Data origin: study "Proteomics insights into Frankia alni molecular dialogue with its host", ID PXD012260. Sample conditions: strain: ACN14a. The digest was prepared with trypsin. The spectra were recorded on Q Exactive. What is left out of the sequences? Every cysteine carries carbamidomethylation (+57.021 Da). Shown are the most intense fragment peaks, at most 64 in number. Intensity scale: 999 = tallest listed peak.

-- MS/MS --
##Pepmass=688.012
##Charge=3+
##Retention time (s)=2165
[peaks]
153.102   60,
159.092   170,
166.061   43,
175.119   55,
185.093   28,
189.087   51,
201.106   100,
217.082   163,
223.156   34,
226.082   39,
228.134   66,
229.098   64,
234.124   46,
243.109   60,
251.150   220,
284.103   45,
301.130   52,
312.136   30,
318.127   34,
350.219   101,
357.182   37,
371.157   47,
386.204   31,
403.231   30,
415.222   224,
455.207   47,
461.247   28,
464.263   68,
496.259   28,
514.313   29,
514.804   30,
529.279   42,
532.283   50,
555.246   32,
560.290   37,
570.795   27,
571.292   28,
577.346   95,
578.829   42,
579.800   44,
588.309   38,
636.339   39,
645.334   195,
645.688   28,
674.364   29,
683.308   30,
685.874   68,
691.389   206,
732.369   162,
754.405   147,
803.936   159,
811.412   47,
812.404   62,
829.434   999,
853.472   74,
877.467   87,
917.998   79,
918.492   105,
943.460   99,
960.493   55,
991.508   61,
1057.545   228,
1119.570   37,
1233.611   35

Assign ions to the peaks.
b2 251.150, b6 691.389, y6 645.334, immonium W 159.092, y7 732.369, b3 350.219, y9 943.460, b5 577.346, b7 877.467, b4 464.263, b8 991.508, internal GGQ 243.109, y8-H2O 811.412, y5 588.309, b9 1119.570, b9++ 560.290, b10 1233.611, a2 223.156, y3-NH3 386.204, y3 403.231, b6-NH3 674.364, b8++ 496.259

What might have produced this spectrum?
LHVNLNWNQNPSGGQQQK (confident, 99%)

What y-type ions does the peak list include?
y3, y5, y6, y7 and y9.

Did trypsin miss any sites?
No missed sites.

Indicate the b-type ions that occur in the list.
b2, b3, b4, b5, b6, b7, b8, b9 and b10.

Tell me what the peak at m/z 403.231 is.
m/z 403.231 is y3: the last 3 residues (QQK), charge 1+.